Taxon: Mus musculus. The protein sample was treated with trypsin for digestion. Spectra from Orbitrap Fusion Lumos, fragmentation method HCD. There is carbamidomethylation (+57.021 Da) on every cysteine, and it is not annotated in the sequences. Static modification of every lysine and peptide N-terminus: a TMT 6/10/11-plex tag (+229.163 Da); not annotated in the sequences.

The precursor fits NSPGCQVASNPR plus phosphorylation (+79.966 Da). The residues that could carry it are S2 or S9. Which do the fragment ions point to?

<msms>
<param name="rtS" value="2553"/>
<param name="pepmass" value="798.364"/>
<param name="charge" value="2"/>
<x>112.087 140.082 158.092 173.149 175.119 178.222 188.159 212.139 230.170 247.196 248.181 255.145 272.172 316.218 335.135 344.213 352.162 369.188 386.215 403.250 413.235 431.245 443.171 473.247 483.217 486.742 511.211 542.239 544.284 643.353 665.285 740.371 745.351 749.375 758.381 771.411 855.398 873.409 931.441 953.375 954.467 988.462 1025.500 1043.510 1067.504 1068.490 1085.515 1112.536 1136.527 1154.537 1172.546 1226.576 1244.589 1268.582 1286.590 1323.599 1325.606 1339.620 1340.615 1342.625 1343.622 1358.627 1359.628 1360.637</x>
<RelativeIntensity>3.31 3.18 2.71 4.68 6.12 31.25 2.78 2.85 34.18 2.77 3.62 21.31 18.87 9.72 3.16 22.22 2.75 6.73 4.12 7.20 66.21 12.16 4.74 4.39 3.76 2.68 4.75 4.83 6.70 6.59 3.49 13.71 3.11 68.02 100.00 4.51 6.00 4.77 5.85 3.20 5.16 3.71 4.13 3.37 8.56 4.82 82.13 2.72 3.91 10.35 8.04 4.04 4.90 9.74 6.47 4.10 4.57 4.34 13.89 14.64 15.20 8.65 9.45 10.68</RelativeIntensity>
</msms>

NS[Phospho]PGCQVASNPR, modified at S2. S2 accounts for y5+ at 544.284, y6+ at 643.353 and y10+ at 1085.515, which S9 cannot do.

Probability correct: 99%
Labelled peaks: 112.087 [imm. R-NH3]; 158.092 [y1-NH3+]; 175.119 [y1+]; 230.170 [tag ion]; 255.145 [y2-NH3+]; 272.172 [y2+]; 316.218 [a1+]; 344.213 [b1+]; 369.188 [y3-NH3+]; 386.215 [y3+]; 413.235 [b2-H3PO4+]; 443.171 [internal PGCQ]; 473.247 [y4+]; 483.217 [a2+]; 511.211 [b2+]; 542.239 [internal PGCQV]; 544.284 [y5+]; 643.353 [y6+]; 665.285 [b4+]; 749.375 [prec-H3PO4++]; 771.411 [y7+]; 855.398 [b6-H3PO4+]; 931.441 [y8+]; 953.375 [b6+]; 954.467 [b7-H3PO4+]; 988.462 [y9+]; 1025.500 [b8-H3PO4+]; 1067.504 [y10-H2O+]; 1068.490 [y10-NH3+]; 1085.515 [y10+]; 1112.536 [b9-H3PO4+]; 1154.537 [y11-H3PO4+]; 1226.576 [b10-H3PO4+]